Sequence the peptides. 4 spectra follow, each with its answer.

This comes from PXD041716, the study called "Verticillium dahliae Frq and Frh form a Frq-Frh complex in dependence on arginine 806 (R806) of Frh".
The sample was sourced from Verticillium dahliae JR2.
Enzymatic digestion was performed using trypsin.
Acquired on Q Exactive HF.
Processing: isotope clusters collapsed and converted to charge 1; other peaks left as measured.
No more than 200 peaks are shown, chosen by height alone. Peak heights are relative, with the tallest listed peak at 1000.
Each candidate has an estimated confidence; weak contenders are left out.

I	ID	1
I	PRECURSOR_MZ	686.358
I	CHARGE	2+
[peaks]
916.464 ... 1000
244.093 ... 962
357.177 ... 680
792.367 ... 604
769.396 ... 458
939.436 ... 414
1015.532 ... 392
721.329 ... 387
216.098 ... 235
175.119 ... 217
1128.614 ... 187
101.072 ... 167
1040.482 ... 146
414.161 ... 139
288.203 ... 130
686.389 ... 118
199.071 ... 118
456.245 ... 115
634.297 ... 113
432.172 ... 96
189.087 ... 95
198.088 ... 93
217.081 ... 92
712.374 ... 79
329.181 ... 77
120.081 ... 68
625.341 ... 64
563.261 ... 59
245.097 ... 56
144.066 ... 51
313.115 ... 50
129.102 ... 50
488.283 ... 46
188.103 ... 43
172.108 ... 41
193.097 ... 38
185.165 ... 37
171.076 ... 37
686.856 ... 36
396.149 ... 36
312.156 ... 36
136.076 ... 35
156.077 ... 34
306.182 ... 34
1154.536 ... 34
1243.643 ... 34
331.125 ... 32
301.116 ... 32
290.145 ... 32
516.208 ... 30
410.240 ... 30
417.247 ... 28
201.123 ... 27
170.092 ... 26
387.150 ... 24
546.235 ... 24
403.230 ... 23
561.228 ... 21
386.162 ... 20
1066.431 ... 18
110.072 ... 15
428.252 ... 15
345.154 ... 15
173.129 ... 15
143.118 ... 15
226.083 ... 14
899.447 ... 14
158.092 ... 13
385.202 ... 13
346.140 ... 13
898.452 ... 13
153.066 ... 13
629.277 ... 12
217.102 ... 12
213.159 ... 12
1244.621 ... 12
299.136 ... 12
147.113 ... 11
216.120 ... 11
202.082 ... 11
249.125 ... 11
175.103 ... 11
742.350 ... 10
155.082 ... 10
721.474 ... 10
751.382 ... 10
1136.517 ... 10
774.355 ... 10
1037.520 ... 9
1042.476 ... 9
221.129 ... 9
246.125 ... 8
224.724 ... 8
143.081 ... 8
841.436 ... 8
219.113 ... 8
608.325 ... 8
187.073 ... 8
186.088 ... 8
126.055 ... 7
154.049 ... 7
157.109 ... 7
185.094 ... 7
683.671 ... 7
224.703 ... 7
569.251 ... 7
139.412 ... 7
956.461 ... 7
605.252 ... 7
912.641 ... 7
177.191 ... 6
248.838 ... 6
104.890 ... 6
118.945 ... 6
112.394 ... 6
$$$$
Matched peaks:
101.072: a1
110.072: imm(H)
120.081: imm(F)
157.109: y1-H2O
158.092: y1-NH3
175.119: y1
185.165: internal LV-CO
213.159: internal LV
216.098: a2
217.102: a2 13C
226.083: b2-H2O
244.093: b2
245.097: b2 13C
288.203: y2
329.181: a3
357.177: b3
385.202: y7²⁺
417.247: y3
428.252: a4
456.245: b4
488.283: y4
625.341: y5
712.374: y6
751.382: y7-H2O
769.396: y7
898.452: y8-H2O
916.464: y8
1015.532: y9
1128.614: y10
1243.643: y11
Possible identities:
1. [Carbamidomethyl]-ADLVFGSHAELR [strong]
PTMs: carbamidomethylation on the N-terminus
Matched intensity: 58%

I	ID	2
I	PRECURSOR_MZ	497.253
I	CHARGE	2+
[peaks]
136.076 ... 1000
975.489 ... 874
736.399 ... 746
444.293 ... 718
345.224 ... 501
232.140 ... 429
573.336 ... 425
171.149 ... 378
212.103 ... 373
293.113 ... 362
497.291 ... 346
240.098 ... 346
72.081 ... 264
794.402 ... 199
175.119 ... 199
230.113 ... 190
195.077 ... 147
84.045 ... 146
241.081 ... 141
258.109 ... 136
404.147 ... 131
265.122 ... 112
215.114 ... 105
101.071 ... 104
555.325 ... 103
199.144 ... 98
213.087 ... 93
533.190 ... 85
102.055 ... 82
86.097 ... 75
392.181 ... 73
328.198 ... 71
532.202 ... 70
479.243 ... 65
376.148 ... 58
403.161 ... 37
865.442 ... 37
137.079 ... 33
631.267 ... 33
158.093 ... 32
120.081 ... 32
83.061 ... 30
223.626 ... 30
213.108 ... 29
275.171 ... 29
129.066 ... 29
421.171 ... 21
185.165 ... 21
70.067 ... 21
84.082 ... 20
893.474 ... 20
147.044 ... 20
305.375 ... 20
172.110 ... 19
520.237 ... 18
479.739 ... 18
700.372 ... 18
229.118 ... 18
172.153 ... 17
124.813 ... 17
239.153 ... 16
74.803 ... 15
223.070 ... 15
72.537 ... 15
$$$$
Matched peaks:
72.081: imm(V)
84.045: imm(E-H2O)
86.097: imm(L/I)
101.071: a1
102.055: imm(E)
136.076: imm(Y)
137.079: imm(Y) 13C
158.093: y1-NH3
175.119: y1
215.114: y2-NH3
229.118: internal EV
230.113: a2
232.140: y2
240.098: b2-H2O
241.081: b2-NH3
258.109: b2
293.113: internal EY
328.198: y3-NH3
345.224: y3
392.181: internal YEV
403.161: b3-H2O
404.147: b3-NH3
421.171: b3
444.293: y4
532.202: b4-H2O
533.190: b4-NH3
555.325: y5-H2O
573.336: y5
631.267: b5-H2O
736.399: y6
865.442: y7
Possible identities:
1. QEYEVIGR [very strong]
PTMs: none
Matched intensity: 68%

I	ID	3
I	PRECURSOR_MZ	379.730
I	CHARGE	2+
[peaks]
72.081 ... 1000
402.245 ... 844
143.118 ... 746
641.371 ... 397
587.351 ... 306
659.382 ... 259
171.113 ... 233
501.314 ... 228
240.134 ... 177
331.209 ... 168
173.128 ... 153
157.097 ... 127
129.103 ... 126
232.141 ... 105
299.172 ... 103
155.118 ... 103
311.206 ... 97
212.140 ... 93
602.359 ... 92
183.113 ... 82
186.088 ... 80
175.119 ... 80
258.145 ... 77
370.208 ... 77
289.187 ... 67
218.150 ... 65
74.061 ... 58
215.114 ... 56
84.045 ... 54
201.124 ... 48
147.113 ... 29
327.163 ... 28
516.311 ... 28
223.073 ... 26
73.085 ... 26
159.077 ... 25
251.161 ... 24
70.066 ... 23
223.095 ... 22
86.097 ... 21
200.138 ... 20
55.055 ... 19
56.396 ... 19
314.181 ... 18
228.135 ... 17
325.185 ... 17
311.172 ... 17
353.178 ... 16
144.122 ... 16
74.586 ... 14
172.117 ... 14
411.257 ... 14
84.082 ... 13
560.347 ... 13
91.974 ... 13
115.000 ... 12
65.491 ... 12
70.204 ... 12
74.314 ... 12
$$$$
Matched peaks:
72.081: imm(V)
73.085: imm(V) 13C
74.061: imm(T)
129.103: a2
143.118: internal VA-CO
144.122: internal VA-CO 13C
157.097: b2
159.077: internal GT
171.113: internal VA
172.117: internal VA 13C
173.128: internal TV-CO
175.119: y1
183.113: internal TV-H2O
201.124: internal TV
215.114: y2-NH3
228.135: internal AVG
232.141: y2
240.134: b3-H2O
251.161: y5²⁺
258.145: b3
314.181: y3-NH3
331.209: y3
402.245: y4
501.314: y5
602.359: y6
641.371: y7-H2O
659.382: y7
Possible identities:
1. VGTVAVGR [very strong]
PTMs: none
Matched intensity: 78%

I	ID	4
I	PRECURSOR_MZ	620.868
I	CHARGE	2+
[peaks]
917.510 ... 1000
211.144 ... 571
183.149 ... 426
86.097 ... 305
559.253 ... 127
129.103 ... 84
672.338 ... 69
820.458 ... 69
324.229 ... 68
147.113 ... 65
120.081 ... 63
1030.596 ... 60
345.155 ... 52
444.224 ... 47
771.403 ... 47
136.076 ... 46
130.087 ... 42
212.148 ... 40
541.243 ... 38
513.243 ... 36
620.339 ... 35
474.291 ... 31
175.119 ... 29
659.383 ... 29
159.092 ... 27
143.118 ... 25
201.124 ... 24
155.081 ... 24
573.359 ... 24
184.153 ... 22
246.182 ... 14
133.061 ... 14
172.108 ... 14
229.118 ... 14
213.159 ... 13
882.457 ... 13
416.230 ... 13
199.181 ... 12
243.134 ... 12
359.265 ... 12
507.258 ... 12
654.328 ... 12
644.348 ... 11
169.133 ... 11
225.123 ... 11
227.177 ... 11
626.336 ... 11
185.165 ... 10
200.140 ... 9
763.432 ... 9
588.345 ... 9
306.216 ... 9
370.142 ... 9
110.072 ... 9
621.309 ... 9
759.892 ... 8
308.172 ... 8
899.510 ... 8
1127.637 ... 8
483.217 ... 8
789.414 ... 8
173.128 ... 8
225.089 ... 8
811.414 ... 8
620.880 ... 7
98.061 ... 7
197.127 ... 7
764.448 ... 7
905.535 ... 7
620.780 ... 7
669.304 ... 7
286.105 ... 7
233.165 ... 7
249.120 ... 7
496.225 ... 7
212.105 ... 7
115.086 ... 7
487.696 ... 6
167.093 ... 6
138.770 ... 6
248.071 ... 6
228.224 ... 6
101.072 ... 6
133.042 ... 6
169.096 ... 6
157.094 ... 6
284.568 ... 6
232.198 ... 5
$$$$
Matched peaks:
86.097: imm(L/I)
129.103: y1-H2O
130.087: y1-NH3
147.113: y1
155.081: internal PG
159.092: imm(W)
183.149: a2
184.153: a2 13C
185.165: internal IV-CO
201.124: internal DI-CO
211.144: b2
212.148: b2 13C
213.159: internal IV
229.118: internal DI
246.182: y2
306.216: b3-H2O
324.229: b3
345.155: internal PGW[Trp->Kynurenin]
359.265: y3
444.224: internal PGW[Trp->Kynurenin]V
474.291: y4
559.253: internal PGW[Trp->Kynurenin]VD
573.359: y5
672.338: internal PGW[Trp->Kynurenin]VDI
763.432: y6
820.458: y7
917.510: y8
1030.596: y9
1127.637: y10
Possible identities:
1. LPIPGW[Trp->Kynurenin]VDIVK [strong]
PTMs: oxidation to kynurenine on W6
Matched intensity: 81%